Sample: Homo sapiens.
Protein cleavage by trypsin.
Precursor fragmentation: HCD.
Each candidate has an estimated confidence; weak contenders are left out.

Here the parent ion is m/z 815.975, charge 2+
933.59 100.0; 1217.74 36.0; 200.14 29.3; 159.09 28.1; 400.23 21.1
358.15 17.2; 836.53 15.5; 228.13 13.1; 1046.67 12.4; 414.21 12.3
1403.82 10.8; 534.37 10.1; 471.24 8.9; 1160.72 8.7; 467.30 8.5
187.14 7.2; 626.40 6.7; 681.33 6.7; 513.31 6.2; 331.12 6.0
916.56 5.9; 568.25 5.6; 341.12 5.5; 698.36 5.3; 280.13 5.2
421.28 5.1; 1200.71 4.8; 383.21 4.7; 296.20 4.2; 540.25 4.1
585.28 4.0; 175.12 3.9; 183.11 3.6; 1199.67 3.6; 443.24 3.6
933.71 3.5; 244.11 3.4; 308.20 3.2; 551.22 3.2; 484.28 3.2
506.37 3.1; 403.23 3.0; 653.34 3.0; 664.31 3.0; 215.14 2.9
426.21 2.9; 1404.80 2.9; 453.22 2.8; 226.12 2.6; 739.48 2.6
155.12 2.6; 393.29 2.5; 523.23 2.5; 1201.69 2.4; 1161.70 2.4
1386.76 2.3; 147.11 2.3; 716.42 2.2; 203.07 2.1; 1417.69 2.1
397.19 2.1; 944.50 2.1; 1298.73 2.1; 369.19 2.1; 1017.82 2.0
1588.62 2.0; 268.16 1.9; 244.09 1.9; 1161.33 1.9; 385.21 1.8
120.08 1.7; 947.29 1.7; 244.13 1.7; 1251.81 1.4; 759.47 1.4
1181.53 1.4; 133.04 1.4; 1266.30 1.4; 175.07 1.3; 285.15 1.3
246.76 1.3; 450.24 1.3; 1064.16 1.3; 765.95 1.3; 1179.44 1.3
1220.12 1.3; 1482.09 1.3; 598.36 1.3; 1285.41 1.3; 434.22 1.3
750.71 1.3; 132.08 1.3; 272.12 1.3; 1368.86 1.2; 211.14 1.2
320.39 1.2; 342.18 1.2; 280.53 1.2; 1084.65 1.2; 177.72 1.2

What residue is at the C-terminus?
R (arginine).

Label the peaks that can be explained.
175.12 y1, 400.23 y3, 513.31 y4, 626.40 y5, 739.48 y6, 836.53 y7, 933.59 y8, 467.30 y8++, 1046.67 y9, 1160.72 y10, 1217.74 y11, 1403.82 y12, 228.13 b2, 414.21 b3, 471.24 b4, 585.28 b5, 698.36 b6, 383.21 y3-NH3, 916.56 y8-NH3, 1200.71 y11-NH3, 397.19 b3-NH3, 453.22 b4-H2O, 568.25 b5-NH3, 681.33 b6-NH3, 200.14 a2, 443.24 a4, 211.14 internal-LP, 226.12 internal-PQ, 244.11 internal-WG, 285.15 internal-GNL, 308.20 internal-LPP, 358.15 internal-WGN, 421.28 internal-LPPL, 534.37 internal-PPLLL, 159.09 imm W

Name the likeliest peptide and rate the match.
NLWGNLPPLLLPQR, probability 99%